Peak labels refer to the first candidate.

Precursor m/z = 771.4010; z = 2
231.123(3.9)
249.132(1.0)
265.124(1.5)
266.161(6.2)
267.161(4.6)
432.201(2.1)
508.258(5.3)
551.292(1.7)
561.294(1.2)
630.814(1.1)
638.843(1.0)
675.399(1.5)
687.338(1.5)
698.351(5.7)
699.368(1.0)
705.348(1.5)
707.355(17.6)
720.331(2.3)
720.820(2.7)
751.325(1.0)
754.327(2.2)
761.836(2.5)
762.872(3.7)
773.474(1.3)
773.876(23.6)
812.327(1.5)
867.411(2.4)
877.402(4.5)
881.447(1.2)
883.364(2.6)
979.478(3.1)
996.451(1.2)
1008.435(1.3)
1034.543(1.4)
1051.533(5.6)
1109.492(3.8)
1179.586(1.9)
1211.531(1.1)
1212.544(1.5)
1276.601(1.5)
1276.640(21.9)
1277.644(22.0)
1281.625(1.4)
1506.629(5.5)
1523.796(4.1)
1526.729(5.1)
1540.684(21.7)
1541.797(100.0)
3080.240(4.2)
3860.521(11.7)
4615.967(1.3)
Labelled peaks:
1541.797 precursor
1277.644 y11 isotope
1276.640 y11
707.355 y12++
266.161 b2
698.351 y12-H2O++
1051.533 y9
508.258 y4
867.411 y7
754.327 y6
1179.586 y10
675.399 b6
1034.543 b9
249.132 b2-NH3
Sequence: KHPQALLMDTTMR
Confidence: near certain
Precursor mass error: +1.3 ppm; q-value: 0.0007

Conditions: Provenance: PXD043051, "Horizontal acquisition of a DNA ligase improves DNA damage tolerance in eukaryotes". Source species: Adineta vaga. Cleaved with trypsin. MS used: timsTOF Pro.